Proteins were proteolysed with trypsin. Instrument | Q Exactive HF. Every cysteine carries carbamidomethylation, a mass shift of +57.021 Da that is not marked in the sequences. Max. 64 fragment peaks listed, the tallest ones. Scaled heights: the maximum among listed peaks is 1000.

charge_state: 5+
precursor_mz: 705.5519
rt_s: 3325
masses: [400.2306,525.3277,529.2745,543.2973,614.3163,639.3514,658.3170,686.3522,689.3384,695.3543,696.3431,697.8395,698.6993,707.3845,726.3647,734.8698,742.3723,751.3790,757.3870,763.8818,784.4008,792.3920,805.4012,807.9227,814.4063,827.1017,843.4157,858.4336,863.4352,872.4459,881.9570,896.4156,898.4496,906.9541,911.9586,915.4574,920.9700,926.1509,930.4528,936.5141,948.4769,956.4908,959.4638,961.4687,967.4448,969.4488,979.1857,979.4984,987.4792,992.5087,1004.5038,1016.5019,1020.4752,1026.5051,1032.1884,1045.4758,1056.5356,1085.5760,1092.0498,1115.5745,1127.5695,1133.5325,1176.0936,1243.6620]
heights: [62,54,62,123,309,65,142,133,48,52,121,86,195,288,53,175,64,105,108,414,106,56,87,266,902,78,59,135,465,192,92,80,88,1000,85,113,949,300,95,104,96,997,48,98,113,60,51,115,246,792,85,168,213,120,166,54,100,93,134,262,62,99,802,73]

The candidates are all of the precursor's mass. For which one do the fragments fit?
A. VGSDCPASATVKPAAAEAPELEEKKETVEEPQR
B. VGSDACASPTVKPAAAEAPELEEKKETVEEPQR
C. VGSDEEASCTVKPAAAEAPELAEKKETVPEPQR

Answer: B

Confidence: very high, 99%
Fragment annotation: 400.2306: y3, 529.2745: y4, 614.3163: y15^3, 658.3170: y5, 697.8395: b15-18^2, 726.3647: int. PELEEK, 742.3723: b16^2, 751.3790: y12^2, 757.3870: y6, 784.4008: y21^3, 807.9227: y13^2, 827.1017: y22^3, 858.4336: y7, 863.4352: y14-18^2, 872.4459: y14^2, 911.9586: y15-18^2, 920.9700: y15^2, 926.1509: y25^3, 956.4908: y16^2, 987.4792: y8, 1032.1884: y28^3, 1045.4758: b11, 1056.5356: y18^2, 1092.0498: y19^2, 1115.5745: y9, 1127.5695: y20^2, 1176.0936: y21^2, 1243.6620: y10